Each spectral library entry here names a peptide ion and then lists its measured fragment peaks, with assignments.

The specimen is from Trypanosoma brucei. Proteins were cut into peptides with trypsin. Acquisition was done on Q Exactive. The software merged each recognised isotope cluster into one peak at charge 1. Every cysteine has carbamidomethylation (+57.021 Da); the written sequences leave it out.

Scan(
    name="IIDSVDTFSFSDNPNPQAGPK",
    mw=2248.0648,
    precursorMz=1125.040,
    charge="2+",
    ions=[(115.819,8),(116.805,6),(120.081,9,"immonium F"),(123.274,6),(126.055,13),(138.055,19),(175.118,13),(199.181,26,"a2+"),(227.175,21,"b2+"),(284.123,7),(290.145,77),(301.187,30,"y3+"),(333.011,7),(342.204,15,"b3+"),(353.196,7),(372.223,9,"y4+"),(397.208,16),(403.228,12),(411.223,16,"b4-H2O+"),(429.236,18,"b4+"),(504.971,8),(597.337,88,"y6+"),(735.767,8),(808.432,100,"y8+"),(831.060,13),(922.472,15,"y9+"),(1027.616,8),(1271.605,10,"y12+"),(1358.636,18,"y13+"),(1633.625,9)]
)
Est. probability: 99%